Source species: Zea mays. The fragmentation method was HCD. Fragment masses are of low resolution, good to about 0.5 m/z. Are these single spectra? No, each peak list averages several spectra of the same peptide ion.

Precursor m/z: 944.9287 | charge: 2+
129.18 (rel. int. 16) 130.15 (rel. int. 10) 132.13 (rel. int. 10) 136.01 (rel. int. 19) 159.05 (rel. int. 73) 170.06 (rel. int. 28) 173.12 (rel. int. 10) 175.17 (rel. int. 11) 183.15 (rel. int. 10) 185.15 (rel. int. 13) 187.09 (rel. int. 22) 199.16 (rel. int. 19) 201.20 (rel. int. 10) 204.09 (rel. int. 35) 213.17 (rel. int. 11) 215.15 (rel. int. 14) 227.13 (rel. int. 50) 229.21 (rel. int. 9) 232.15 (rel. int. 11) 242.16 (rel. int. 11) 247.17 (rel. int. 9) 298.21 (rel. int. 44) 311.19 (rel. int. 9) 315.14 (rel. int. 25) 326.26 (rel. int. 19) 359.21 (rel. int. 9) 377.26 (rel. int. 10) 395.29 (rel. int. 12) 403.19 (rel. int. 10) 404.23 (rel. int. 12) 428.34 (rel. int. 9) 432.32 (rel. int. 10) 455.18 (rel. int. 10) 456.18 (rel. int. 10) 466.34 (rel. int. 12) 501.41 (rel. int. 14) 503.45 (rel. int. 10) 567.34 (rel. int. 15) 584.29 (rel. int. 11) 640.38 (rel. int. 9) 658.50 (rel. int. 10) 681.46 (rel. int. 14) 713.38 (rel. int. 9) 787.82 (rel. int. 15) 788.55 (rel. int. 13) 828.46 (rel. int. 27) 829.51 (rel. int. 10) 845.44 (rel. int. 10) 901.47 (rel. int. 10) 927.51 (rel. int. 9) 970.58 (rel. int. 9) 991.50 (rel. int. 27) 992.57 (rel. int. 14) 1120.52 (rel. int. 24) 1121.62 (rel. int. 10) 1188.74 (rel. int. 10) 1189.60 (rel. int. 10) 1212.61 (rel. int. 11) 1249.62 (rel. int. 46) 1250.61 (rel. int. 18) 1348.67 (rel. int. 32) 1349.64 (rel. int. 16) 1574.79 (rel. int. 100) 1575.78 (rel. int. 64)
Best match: WQPEVEEYFNTAYGR, probability 0.99
Chemical formula: C87H117N21O27 | Theoretical neutral mass: 1887.8428 Da | Residues the ladder does not order: W1-Q2, P3-E4
Peak labels:
ion	m/z
Y immonium	136.01
y1	175.17
y2-NH3	215.15
y2	232.15
b2-NH3	298.21
b2	315.14
y3-H2O	377.26
y3	395.29
y4	466.34
y5	567.34
b5	640.38
y6	681.46
y13++	787.82
y7	828.46
y7 iso1	829.51
y8	991.50
y8 iso1	992.57
y9	1120.52
y9 iso1	1121.62
y10	1249.62
y10 iso1	1250.61
y11	1348.67
y11 iso1	1349.64
y13	1574.79
y13 iso1	1575.78